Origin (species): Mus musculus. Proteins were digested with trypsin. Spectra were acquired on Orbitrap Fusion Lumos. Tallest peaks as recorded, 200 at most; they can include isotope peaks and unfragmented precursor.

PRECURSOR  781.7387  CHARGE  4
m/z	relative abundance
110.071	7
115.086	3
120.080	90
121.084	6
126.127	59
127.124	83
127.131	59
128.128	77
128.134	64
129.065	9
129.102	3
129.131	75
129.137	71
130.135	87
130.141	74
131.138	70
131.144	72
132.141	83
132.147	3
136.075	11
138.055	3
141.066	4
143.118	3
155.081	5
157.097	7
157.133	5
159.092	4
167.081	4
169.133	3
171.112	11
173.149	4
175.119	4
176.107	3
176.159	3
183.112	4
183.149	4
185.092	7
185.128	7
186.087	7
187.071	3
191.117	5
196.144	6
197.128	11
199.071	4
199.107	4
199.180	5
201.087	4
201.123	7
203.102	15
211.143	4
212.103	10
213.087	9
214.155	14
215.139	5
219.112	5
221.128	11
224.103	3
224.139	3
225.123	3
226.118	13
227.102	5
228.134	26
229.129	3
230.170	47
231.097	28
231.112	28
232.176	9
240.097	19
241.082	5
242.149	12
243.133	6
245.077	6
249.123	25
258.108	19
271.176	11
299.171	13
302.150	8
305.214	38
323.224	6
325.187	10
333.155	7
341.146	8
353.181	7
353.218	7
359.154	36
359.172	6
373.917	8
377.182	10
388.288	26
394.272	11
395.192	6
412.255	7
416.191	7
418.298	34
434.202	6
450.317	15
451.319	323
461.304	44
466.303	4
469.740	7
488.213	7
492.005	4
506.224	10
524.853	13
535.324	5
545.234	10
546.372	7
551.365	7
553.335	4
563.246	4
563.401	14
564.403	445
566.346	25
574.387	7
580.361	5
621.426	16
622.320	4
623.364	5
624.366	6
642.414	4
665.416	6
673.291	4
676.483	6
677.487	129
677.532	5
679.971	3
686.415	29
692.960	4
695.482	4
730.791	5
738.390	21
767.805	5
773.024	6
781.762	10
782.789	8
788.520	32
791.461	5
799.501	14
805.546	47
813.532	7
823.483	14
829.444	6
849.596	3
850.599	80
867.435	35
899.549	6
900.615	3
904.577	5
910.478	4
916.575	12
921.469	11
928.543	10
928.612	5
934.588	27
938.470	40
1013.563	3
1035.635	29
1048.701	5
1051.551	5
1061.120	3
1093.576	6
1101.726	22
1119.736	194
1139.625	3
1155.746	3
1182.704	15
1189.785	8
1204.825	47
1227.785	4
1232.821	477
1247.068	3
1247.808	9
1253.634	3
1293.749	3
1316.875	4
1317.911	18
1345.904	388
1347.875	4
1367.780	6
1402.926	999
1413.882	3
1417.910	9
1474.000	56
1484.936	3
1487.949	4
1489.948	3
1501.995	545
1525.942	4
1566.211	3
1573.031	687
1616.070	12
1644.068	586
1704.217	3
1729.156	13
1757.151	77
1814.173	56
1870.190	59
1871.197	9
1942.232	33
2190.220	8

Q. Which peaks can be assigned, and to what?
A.
  120.08 imm. F
  121.08 imm. F M+1
  126.13 reporter
  127.12 reporter
  127.13 reporter
  128.13 reporter
  128.13 reporter
  129.07 GA internal
  129.10 GV-CO internal
  129.13 reporter
  129.14 reporter
  130.14 reporter
  130.14 reporter
  131.14 reporter
  131.14 reporter
  132.14 reporter
  132.15 reporter
  143.12 IG-CO internal
  157.10 GV internal
  157.13 AL-CO internal
  171.11 IG internal
  185.13 AL internal
  186.09 GGA internal
  191.12 AF-CO internal
  199.11 PT internal
  203.10 TE-CO internal
  213.09 TE-H2O internal
  214.16 QI-CO internal
  219.11 AF internal
  221.13 FT-CO internal
  228.13 GVA internal
  231.10 TE internal
  231.11 FT-H2O internal
  240.10 EQ-H2O internal
  242.15 QI internal
  249.12 FT internal
  258.11 EQ internal
  299.17 GVAA internal
  305.21 cleaved tag
  333.16 GGAF internal
  341.15 TEQ-H2O internal
  359.15 TEQ internal
  377.18 GAFT internal
  418.30 b1
  451.32 y1
  506.22 FTEQ internal
  524.85 b4 2+
  551.37 b5-H2O 2+
  553.34 PTALIG internal
  564.40 y2
  677.49 y3
  692.96 b8-H2O 2+
  788.52 y4-NH3
  805.55 y4
  813.53 b11-H2O 2+
  850.60 b2
  916.58 y5-H2O
  934.59 y5
  1035.64 y6
  1048.70 b4
  1101.73 b5-H2O
  1119.74 b5
  1182.70 y7
  1204.83 a6
  1232.82 b6
  1317.91 a7
  1345.90 b7
  1367.78 y10
  1402.93 b8
  1474.00 a9
  1502.00 b9
  1573.03 b10
  1616.07 a11
  1644.07 b11
  1729.16 a12
  1757.15 b12
  1814.17 b13
  1942.23 b15

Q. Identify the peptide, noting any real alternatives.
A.
#1 (tmtpro)-IK(tmtpro)PTALIGVAAIGGAFTEQILK(tmtpro), probability 0.99

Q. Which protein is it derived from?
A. NADP-dependent malic enzyme (Me1, P06801), residues 371 to 392.

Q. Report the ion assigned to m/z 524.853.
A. You are looking at b4 2+ at m/z 524.853, which corresponds to the first 4 residues (IKPT), charge 2+.

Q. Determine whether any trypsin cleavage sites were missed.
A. Count: 0.